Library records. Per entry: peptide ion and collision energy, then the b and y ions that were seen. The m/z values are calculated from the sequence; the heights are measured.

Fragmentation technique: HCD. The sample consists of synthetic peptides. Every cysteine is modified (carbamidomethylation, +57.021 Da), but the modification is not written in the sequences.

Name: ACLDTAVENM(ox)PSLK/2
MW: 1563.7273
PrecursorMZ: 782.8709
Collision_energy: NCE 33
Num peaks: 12
147.113 20 y1
260.197 8 y2
347.229 8 y3
444.282 100 y4
591.317 13 y5
705.360 35 y6
834.403 60 y7
933.471 59 y8
1004.508 50 y9
1105.556 33 y10
1220.583 44 y11
1333.667 30 y12

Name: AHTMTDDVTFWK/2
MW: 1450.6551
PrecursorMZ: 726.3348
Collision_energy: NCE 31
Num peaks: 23
147.113 21 y1
209.103 100 b2
310.151 18 b3
333.192 17 y2
398.205 1 y6^2
441.191 5 b4
480.261 9 y3
560.242 1 b10^2
581.308 11 y4
653.282 2 b11^2
680.377 5 y5
690.816 6 y11^2
772.293 6 b7
795.404 2 y6
871.361 2 b8
910.430 4 y7
972.409 2 b9
1011.478 9 y8
1119.478 3 b10
1142.519 7 y9
1243.566 22 y10
1305.557 1 b11
1380.625 1 y11

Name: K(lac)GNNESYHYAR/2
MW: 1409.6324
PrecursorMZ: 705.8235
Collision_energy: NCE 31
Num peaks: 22
175.119 91 y1
246.156 73 y2
258.145 55 b2
372.188 56 b3
398.690 2 y6^2
409.219 100 y3
463.212 8 y7^2
486.231 11 b4
520.233 28 y8^2
546.278 90 y4
577.255 19 y9^2
605.765 24 y10^2
615.273 19 b5
702.305 4 b6
709.342 52 y5
796.374 99 y6
925.416 69 y7
1002.428 15 b8
1039.459 52 y8
1153.502 45 y9
1210.524 60 y10
1236.528 2 b10

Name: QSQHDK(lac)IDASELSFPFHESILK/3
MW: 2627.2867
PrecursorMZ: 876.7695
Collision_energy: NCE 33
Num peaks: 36
147.113 24 y1
187.144 100 y3^2
216.098 4 b2
260.197 16 y2
363.711 3 y6^2
373.281 2 y3
398.683 4 b6^2
455.225 3 b7^2
460.313 9 y4
481.215 3 b4
485.771 26 y8^2
512.738 12 b8^2
548.257 13 b9^2
559.306 7 y9^2
589.356 10 y5
591.773 4 b10^2
596.242 8 b5
656.294 4 b11^2
659.364 2 y11^2
726.414 16 y6
756.352 3 b13^2
796.358 9 b6
802.920 2 y14^2
860.433 6 y15^2
873.483 9 y7
909.442 11 b7
970.536 76 y8
1024.469 5 b8
1095.506 11 b9
1117.604 18 y9
1182.539 6 b10
1204.636 33 y10
1311.581 8 b11
1317.720 10 y11
1424.665 3 b12
1533.795 4 y13

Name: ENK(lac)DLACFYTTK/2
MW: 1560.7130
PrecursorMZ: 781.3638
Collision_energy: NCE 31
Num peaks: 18
147.113 100 y1
244.093 48 b2
248.160 50 y2
349.208 78 y3
372.182 9 b6^2
444.209 47 b3
512.271 54 y4
525.732 3 b8^2
559.236 2 b4
559.763 6 y9^2
659.340 46 y5
659.821 5 y10^2
672.320 7 b5
743.357 23 b6
819.371 4 y6
903.388 5 b7
1050.456 8 b8
1432.678 5 y11

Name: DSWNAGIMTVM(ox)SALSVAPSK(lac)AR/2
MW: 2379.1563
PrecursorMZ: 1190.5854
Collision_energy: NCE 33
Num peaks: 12
175.119 76 y1
630.357 67 y5
701.394 76 y6
702.879 32 y13^2
887.495 46 y8
1000.579 20 y9
1103.530 33 b21^2
1158.648 46 y11
1305.683 25 y12
1404.752 100 y13
1505.799 22 y14
1636.840 30 y15

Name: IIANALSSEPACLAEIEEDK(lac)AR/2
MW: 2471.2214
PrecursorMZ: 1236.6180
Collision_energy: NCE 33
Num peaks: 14
175.119 66 y1
227.175 42 b2
246.156 23 y2
298.213 23 b3
412.255 24 b4
446.272 97 y3
483.293 100 b5
561.299 29 y4
690.342 23 y5
819.384 64 y6
932.468 56 y7
1061.511 48 y8
1132.548 68 y9
1245.632 33 y10

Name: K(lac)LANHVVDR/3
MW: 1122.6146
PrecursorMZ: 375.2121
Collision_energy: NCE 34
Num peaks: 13
175.119 100 y1
290.146 8 y2
313.174 18 y5^2
314.207 6 b2
370.196 5 y6^2
385.245 10 b3
389.214 54 y3
405.714 5 y7^2
462.257 7 y8^2
488.283 46 y4
499.287 6 b4
625.342 14 y5
739.385 8 y6